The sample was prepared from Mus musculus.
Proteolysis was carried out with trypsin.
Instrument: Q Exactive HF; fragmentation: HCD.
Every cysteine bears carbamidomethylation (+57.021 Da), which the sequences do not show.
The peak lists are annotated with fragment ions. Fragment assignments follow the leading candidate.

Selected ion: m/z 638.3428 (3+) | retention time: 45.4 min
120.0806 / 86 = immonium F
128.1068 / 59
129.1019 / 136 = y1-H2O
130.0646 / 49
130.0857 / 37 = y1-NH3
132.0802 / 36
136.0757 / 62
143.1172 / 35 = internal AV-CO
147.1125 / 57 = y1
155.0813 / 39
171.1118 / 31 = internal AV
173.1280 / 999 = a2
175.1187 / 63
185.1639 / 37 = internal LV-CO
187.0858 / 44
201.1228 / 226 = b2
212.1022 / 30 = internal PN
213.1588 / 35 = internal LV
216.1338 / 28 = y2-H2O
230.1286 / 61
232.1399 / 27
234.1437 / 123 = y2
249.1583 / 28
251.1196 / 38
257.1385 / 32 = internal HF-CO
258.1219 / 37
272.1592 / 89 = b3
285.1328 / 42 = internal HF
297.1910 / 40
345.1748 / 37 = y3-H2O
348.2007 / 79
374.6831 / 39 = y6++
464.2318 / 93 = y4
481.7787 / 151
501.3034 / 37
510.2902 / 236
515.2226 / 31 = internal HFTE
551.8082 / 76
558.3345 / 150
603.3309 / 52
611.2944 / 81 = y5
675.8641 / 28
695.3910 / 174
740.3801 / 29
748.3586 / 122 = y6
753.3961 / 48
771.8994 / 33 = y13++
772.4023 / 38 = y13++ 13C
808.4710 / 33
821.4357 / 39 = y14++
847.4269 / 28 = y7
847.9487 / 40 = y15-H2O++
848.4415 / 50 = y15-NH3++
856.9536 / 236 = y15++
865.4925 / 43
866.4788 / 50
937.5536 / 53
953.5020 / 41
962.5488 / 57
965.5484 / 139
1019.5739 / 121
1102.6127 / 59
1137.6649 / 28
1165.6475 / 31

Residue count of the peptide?
Length: 17 residues.

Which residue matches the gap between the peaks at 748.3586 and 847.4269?
The residue mass of valine (V) is 99.0684, which matches the gap of 99.0683.

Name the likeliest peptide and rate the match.
SIAVTRPNNLVHFTESK (99%)

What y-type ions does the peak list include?
y1, y2, y4, y5, y6, y7, y13, y14 and y15.